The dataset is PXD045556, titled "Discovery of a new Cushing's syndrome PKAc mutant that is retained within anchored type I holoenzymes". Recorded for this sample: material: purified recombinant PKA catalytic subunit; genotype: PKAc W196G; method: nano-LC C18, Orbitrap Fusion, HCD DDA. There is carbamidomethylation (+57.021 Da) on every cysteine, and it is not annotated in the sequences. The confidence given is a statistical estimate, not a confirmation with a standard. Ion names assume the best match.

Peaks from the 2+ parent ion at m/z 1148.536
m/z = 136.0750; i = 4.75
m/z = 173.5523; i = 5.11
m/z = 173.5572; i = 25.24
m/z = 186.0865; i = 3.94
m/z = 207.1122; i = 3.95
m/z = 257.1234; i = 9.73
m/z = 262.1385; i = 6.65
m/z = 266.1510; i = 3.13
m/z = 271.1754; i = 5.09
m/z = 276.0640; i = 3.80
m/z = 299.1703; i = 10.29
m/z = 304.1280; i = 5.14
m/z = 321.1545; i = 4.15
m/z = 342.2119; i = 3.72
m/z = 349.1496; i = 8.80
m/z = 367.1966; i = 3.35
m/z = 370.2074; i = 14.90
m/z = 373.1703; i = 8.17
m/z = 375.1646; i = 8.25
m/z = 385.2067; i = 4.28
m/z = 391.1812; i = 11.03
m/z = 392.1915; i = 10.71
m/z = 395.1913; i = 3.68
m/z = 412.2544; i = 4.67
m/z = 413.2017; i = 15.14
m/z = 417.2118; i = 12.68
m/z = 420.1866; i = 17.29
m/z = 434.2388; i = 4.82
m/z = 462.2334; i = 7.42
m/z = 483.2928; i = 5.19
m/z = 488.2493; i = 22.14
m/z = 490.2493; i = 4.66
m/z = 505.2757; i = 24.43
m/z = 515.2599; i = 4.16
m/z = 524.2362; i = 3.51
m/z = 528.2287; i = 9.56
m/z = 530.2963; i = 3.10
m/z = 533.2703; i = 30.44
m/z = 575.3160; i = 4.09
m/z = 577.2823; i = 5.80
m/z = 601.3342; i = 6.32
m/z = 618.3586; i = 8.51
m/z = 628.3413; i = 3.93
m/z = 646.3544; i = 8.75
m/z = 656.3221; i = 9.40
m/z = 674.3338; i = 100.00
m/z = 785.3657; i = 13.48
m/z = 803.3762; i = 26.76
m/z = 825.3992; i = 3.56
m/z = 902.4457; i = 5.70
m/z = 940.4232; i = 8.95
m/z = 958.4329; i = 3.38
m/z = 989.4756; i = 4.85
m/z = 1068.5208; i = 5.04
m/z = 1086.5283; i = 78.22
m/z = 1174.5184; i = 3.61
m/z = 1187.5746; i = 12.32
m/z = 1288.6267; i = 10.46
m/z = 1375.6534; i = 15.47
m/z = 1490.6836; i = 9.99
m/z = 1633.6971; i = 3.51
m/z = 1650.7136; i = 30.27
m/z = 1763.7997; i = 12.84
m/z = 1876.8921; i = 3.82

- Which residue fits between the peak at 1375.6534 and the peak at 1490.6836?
  Between the peaks lies a gap of 115.0302, matching aspartate (D), for which the residue mass is 115.0269.

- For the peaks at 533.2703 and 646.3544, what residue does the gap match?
  Gap: 113.0841 | Match: leucine or isoleucine (L/I) | Residue mass: 113.0841

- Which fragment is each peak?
    262.1385 y2
  391.1812 y3
  490.2493 y4
  577.2823 y5
  674.3338 y6
  803.3762 y7
  902.4457 y8
  989.4756 y9
  1086.5283 y10
  1187.5746 y11
  1288.6267 y12
  1375.6534 y13
  1490.6836 y14
  1650.7136 y15
  1763.7997 y16
  1876.8921 y17
  349.1496 b4
  420.1866 b5
  533.2703 b6
  646.3544 b7
  373.1703 y3-H2O
  656.3221 y6-H2O
  785.3657 y7-H2O
  1068.5208 y10-H2O
  1633.6971 y15-NH3
  515.2599 b6-H2O
  628.3413 b7-H2O
  207.1122 a2
  321.1545 a4
  392.1915 a5
  505.2757 a6
  618.3586 a7
  186.0865 internal GGA
  276.0640 internal CD
  299.1703 internal GGAL
  385.2067 internal TPSV
  413.2017 internal PSVE
  528.2287 internal PSVED
  136.0750 immonium Y

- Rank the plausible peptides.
  #1 AYGGALICDSTTPSVEPSVEDK (0.99)

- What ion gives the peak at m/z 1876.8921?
  m/z 1876.8921 corresponds to y17, i.e. the last 17 residues (LICDSTTPSVEPSVEDK), charge 1+.

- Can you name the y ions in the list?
  y2, y3, y4, y5, y6, y7, y8, y9, y10, y11, y12, y13, y14, y15, y16 and y17.

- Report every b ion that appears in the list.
  b4, b5, b6 and b7.